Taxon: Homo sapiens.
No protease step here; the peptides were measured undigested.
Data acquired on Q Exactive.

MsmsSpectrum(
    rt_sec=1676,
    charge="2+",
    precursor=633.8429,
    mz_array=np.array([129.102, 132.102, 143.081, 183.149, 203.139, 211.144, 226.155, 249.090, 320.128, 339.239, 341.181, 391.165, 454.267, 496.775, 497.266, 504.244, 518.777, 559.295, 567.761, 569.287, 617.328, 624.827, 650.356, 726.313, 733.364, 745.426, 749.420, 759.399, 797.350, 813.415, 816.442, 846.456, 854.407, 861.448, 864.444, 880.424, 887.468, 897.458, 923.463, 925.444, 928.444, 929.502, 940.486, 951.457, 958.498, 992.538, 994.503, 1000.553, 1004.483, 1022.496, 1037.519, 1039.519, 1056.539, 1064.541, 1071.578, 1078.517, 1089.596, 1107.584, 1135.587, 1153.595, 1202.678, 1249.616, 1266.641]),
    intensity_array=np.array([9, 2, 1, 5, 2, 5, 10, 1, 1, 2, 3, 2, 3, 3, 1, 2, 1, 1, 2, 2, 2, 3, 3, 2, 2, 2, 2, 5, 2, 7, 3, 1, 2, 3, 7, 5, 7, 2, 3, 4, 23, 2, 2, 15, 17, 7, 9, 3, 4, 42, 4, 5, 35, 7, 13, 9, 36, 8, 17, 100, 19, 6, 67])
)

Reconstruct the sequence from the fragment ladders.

Precursor m/z 633.8429, charge 2+, neutral mass 1265.671 Da.

In the y series, reading runs from the C-terminus and begins at water plus a proton (19.018):
y1 132.102: +113.084 = L/I
y2 203.139: +71.037 = A
y? 650.356: +447.217 = a gap that this step does not resolve
y? 813.415: +163.059 = Y
y? 928.444: +115.029 = D
y? 1056.539: +128.095 = K
y? 1153.595: +97.056 = P
Mass difference, last y ion to MH+: 113.08 = L/I

With a proton (1.007) as the starting point, the b ladder from the N-terminus reads:
b2 211.144: +210.137 = possibly L/I + P
b3 339.239: +128.095 = K
b4 454.267: +115.028 = D
b5 617.328: +163.061 = Y
b6 745.426: +128.098 = K
b? 1064.541: +319.115 = a gap that this step does not resolve
b? 1135.587: +71.046 = A
MH+ minus water minus the last b ion: 113.08 = L/I

Putting the steps together: LPKDYK<319.115>AL. This is not a full sequence. L stands for leucine or isoleucine, which have the same mass.

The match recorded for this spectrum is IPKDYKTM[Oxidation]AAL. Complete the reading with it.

319.115 = TM[Oxidation]A (calculated 319.120)
Whole peptide: calculated 1265.669 Da, measured 1265.671.

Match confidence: 99%
Identified fragments: 132.10 is y1 | 183.15 is a2 | 203.14 is y2 | 211.14 is b2 | 320.13 is int TM[Oxidation]A | 339.24 is b3 | 341.18 is int PKD | 391.17 is int TM[Oxidation]AA | 454.27 is b4 | 497.27 is b8 2+ | 504.24 is y5-H2O | 559.30 is b10-H2O 2+ | 617.33 is b5 | 624.83 is precursor-H2O 2+ | 650.36 is y6 | 745.43 is b6 | 749.42 is y7-CH4SO | 813.42 is y7 | 864.44 is y8-CH4SO | 928.44 is y8 | 992.54 is y9-CH4SO | 1039.52 is y9-NH3 | 1056.54 is y9 | 1064.54 is b9 | 1071.58 is b10-CH4SO | 1089.60 is y10-CH4SO | 1107.58 is a10 | 1135.59 is b10 | 1153.60 is y10